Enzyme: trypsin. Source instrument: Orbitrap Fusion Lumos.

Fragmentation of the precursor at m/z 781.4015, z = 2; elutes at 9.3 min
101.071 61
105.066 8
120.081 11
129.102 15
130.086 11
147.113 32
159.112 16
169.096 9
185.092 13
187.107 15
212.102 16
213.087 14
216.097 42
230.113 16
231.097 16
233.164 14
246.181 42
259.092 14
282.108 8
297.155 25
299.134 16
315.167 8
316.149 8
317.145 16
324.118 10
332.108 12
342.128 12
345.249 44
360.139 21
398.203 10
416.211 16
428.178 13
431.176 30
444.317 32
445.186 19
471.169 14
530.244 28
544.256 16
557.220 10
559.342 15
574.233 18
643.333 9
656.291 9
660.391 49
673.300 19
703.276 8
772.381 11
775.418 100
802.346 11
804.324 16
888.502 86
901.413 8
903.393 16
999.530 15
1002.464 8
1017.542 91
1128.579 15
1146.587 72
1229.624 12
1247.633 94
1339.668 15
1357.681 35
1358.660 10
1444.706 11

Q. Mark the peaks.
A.
| m/z | ion |
|---|---|
| 147.113 | y1+ +K |
| 246.181 | y2+ +V |
| 345.249 | y3+ +V |
| 444.317 | y4+ +V |
| 559.342 | y5+ +D |
| 660.391 | y6+ +T |
| 775.418 | y7+ +D |
| 888.502 | y8+ +I |
| 1017.542 | y9+ +E |
| 1146.587 | y10+ +E |
| 1247.633 | y11+ +T |
| 187.107 | b2+ +VS |
| 315.167 | b3+ +Q |
| 416.211 | b4+ +T |
| 129.102 | y1-H2O+ |
| 130.086 | y1-NH3+ |
| 999.530 | y9-H2O+ |
| 1128.579 | y10-H2O+ |
| 1229.624 | y11-H2O+ |
| 1357.681 | y12-H2O+ |
| 1358.660 | y12-NH3+ |
| 1444.706 | y13-H2O+ |
| 169.096 | b2-H2O+ |
| 297.155 | b3-H2O+ |
| 398.203 | b4-H2O+ |
| 656.291 | b6-H2O+ |
| 159.112 | a2+ |
| 212.102 | internal-QT-H2O |
| 213.087 | internal-TE-H2O |
| 216.097 | internal-SQ |
| 230.113 | internal-QT |
| 231.097 | internal-TE |
| 259.092 | internal-EE |
| 299.134 | internal-SQT-H2O |
| 316.149 | internal-TDV |
| 317.145 | internal-SQT |
| 332.108 | internal-DTD |
| 342.128 | internal-TEE-H2O |
| 360.139 | internal-TEE |
| 431.176 | internal-DTDV |
| 101.071 | imm. Q |

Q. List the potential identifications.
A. VSQTEEIDTDVVVK, 99%

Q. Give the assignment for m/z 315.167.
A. m/z: 315.167 | Ion: b3+ | Description: the first 3 residues (VSQ), charge 1+

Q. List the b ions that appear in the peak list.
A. b2, b3 and b4.

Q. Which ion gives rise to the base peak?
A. The peak at m/z 775.418 is the ion y7+, which here means the last 7 residues (DTDVVVK), charge 1+.